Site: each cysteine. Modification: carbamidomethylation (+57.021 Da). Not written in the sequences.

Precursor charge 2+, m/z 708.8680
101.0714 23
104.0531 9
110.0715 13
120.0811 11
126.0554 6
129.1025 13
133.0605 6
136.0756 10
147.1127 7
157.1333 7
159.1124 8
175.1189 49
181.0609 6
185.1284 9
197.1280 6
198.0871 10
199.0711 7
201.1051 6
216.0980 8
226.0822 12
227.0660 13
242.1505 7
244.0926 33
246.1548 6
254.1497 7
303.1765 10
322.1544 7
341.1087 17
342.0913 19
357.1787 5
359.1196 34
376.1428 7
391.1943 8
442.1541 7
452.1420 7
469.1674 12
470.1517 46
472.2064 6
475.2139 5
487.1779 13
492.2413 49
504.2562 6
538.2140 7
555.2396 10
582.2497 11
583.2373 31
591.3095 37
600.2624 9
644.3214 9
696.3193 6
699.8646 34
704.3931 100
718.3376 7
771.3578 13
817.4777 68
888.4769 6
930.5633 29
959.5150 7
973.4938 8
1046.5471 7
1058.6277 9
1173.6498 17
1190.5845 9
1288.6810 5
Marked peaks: 704.3931 = y6, 817.4777 = y7, 175.1189 = y1, 492.2413 = y4, 470.1517 = b4-NH3, 591.3095 = y5, 699.8646 = prec-H2O^2, 359.1196 = b3, 244.0926 = b2, 583.2373 = b5-NH3, 930.5633 = y8, 101.0714 = a1, 342.0913 = b3-NH3, 341.1087 = b3-H2O, 1173.6498 = y10, 227.0660 = b2-NH3, 487.1779 = b4, 469.1674 = b4-H2O, 226.0822 = b2-H2O, 582.2497 = b5-H2O, 1058.6277 = y9, 600.2624 = b5, 391.1943 = y3, 216.0980 = a2, 242.1505 = internal QL, 472.2064 = internal DDQL, 696.3193 = b6-NH3, 475.2139 = y4-NH3, 1288.6810 = y11, 357.1787 = internal DQL
Peptide: QDDQLILVTTDR (near certain, 99%)
Mods: none; Elemental formula: C59H101N17O23; Precursor mass error: -2.9 ppm; Bonds covered: 10 of 11; Protein: Phosphoribosylaminoimidazole-succinocarboxamide synthase (purC, Q1DAL4); Residues: 36-47

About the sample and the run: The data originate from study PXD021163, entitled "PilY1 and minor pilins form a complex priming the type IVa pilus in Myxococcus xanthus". Sample origin: Myxococcus xanthus DK 1622. Digest: trypsin. Spectra were acquired on Q Exactive.